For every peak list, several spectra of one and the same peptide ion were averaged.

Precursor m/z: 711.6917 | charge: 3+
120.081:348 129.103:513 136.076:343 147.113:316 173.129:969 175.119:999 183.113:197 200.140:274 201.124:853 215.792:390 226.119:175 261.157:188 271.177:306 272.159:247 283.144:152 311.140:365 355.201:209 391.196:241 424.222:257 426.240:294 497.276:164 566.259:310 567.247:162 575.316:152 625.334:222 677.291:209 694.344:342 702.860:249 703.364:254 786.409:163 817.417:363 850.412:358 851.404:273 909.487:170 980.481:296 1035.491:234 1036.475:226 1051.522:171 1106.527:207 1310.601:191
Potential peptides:
* SLATAAGAVAGGVAGQ[Deamidated]GVQSAM[Oxidation]NK (highly likely, 85%)
Modified residues: deamidation on Q16 and oxidation on M22; Formula: C87H149N27O33S; Bonds covered: 7 of 23; Taxon: Escherichia coli
Peak annotations:
y1-H2O	129.103
y1	147.113
a2	173.129
b2-H2O	183.113
b2	201.124
y2	261.157
b3	272.159
b4-H2O	355.201
b5-H2O	426.240
b6-H2O	497.276
y5	566.259
b8-H2O	625.334
y6-NH3	677.291
y8-CH4SO	786.409
y8	850.412
y8 isotope	851.404
b12-H2O	909.487
y10	1036.475

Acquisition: The origin of the sample is Escherichia coli. The fragments were produced by HCD.